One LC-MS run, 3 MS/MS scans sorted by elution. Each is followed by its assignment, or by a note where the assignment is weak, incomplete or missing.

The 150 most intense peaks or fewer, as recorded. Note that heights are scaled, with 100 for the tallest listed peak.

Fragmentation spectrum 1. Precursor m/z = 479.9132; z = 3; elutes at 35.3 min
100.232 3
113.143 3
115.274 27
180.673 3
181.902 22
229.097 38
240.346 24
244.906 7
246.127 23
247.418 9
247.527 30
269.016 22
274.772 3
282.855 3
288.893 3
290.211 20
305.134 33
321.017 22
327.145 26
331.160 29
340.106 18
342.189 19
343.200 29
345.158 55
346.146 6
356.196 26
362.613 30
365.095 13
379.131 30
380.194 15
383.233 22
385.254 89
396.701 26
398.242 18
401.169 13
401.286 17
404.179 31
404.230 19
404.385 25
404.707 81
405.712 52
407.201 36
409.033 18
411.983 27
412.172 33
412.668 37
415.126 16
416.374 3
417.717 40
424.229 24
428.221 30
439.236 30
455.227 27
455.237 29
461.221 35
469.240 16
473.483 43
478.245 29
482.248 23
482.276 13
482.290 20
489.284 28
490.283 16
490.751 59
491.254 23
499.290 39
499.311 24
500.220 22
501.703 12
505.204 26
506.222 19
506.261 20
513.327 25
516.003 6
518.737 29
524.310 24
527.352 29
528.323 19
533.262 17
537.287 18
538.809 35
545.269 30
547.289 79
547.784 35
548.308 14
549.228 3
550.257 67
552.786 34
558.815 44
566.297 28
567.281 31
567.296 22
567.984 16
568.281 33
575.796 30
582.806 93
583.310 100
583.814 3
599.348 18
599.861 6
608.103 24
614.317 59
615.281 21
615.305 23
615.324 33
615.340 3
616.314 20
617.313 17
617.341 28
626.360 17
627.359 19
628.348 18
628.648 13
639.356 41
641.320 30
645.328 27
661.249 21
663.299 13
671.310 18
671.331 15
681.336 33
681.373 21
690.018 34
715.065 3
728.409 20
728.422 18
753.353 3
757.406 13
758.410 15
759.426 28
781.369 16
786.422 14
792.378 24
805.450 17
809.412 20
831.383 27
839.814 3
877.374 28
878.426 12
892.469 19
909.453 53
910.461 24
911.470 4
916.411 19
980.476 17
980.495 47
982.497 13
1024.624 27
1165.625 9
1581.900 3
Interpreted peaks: 385.254 y(3) +PLR, 499.290 y(4) +N, 614.317 y(5) +D, 404.707 y(6)(2+) +H[Carbamidomethyl], 909.453 y(7) +T, 455.227 y(7)(2+), 980.495 y(8) +A, 490.751 y(8)(2+), 547.289 y(9)(2+) +L, 582.806 y(10)(2+) +A, 639.356 y(11)(2+) +L, 345.158 b(3) +C[Carbamidomethyl]LA, 482.276 y(4)-NH3, 327.145 b(3)-H2O, 461.221 b(8)-H2O(2+), 518.737 b(9)-NH3(2+), 246.127 a(2), 491.254 y(8)(2+) iso1, 583.310 y(10)(2+) iso1, 583.814 y(10)(2+) iso2, 615.324 y(5) iso1, 910.461 y(7) iso1, 911.470 y(7) iso2
Shortlist:
1. C[Carbamidomethyl]LALATH[Carbamidomethyl]DNPLR, probability 75%
2. something unlisted, probability 25%

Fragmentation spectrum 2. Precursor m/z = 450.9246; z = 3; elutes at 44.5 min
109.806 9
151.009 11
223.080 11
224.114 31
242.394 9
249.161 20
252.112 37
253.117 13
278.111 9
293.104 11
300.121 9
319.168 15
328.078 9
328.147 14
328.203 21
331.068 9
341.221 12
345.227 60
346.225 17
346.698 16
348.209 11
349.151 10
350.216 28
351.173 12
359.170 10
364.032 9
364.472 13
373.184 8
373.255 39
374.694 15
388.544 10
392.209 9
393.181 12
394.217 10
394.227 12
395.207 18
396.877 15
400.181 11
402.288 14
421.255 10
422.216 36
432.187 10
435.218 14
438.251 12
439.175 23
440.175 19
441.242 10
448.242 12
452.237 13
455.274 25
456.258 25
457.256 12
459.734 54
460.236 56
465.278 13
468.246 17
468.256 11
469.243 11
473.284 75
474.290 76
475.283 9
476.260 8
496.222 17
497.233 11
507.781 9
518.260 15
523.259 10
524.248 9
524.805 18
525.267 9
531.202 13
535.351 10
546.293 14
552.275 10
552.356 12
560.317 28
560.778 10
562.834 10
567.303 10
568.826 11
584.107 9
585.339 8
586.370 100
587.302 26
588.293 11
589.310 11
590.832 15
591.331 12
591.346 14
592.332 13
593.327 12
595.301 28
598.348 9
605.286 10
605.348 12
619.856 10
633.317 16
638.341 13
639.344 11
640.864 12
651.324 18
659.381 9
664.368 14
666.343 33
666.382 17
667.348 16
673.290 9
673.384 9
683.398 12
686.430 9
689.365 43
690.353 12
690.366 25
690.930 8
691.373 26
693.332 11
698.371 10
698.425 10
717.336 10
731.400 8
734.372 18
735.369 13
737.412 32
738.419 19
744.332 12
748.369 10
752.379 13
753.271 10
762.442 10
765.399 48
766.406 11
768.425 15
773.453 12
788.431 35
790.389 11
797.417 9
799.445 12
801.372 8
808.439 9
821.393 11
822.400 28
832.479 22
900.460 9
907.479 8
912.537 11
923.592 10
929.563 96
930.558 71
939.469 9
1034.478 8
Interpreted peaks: 345.227 y(3) +LGR, 473.284 y(4) +Q, 586.370 y(5) +I, 929.563 y(8) +PFV, 465.278 y(8)(2+), 590.832 y(10)(2+) +GH[Carbamidomethyl], 394.227 y(10)(3+), 422.216 b(4), 666.343 b(6) +PF, 765.399 b(7) +V, 560.317 b(10)(2+) +IQL, 328.203 y(3)-NH3, 455.274 y(4)-H2O, 456.258 y(4)-NH3, 912.537 y(8)-NH3, 638.341 a(6), 737.412 a(7), 341.221 int. VIQ, 585.339 int. PFVIQ, 698.425 int. PFVIQL, 591.331 y(10)(2+) iso1, 639.344 a(6) iso1, 667.348 b(6) iso1, 738.419 a(7) iso1, 766.406 b(7) iso1
Shortlist:
1. AVGH[Carbamidomethyl]PFVIQLGR, probability 45%
2. [Carbamidomethyl]-AVGHPFVIQLGR, probability 25%
3. something unlisted, probability 30%

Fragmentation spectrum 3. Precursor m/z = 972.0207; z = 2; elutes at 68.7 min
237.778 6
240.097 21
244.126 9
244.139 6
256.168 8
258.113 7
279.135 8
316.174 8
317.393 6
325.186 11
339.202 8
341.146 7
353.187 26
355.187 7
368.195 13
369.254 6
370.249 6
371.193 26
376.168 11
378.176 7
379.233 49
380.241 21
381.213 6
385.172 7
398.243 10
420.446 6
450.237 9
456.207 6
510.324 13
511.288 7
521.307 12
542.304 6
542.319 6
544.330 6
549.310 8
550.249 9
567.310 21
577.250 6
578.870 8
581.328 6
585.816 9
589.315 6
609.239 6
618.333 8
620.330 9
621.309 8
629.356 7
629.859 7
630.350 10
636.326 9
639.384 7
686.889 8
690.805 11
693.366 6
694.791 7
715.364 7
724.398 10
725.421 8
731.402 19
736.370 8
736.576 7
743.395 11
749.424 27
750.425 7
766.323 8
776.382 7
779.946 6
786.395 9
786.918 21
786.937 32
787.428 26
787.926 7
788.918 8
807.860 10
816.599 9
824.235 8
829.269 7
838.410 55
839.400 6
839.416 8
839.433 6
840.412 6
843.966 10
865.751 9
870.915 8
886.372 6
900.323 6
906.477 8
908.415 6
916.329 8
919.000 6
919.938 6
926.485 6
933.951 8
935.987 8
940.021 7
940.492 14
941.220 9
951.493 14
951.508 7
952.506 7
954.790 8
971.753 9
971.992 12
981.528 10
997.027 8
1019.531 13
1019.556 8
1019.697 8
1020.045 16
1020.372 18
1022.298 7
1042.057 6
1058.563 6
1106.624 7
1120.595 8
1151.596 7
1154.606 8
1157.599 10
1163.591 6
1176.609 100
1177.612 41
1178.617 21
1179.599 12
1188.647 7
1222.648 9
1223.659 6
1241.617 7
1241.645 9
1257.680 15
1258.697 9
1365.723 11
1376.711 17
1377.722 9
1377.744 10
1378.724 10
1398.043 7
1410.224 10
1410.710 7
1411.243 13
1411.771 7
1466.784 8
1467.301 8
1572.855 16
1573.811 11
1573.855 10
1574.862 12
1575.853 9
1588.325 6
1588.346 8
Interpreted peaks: 381.213 y(3) +SFK, 581.328 y(5) +LS, 838.410 y(7) +PC[Carbamidomethyl], 951.493 y(8) +I, 1176.609 y(10) +PQ, 1376.711 y(12) +SL, 1572.855 y(14) +PV, 786.918 y(14)(2+), 258.113 b(2) +[Carbamidomethyl]-EA, 371.193 b(3) +L, 567.310 b(5) +PV, 240.097 b(2)-H2O, 353.187 b(3)-H2O, 450.237 b(4)-H2O, 549.310 b(5)-H2O, 636.326 b(6)-H2O, 749.424 b(7)-H2O, 339.202 int. LPQ, 750.425 b(7)-H2O iso1, 839.416 y(7) iso1, 840.412 y(7) iso2, 1177.612 y(10) iso1, 1178.617 y(10) iso2, 1377.722 y(12) iso1, 1378.724 y(12) iso2, 1573.855 y(14) iso1, 1574.862 y(14) iso2, 1575.853 y(14) iso3
Shortlist:
1. [Carbamidomethyl]-EALPVSLPQIPC[Carbamidomethyl]LSSFK, probability 30%
2. E[Carbamidomethyl]ALPVSLPQIPC[Carbamidomethyl]LSSFK, probability 5%
3. something unlisted, probability 65%

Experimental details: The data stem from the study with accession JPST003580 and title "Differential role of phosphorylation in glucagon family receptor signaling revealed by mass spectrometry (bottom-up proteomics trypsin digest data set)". Biological source: Homo sapiens. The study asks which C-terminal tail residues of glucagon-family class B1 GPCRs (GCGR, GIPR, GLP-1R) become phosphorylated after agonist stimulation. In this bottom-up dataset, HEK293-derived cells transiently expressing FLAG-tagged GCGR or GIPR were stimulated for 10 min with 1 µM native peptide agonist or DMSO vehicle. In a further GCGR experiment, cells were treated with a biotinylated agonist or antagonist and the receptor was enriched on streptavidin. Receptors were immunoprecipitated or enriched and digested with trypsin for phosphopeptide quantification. The enzyme used for digestion was trypsin.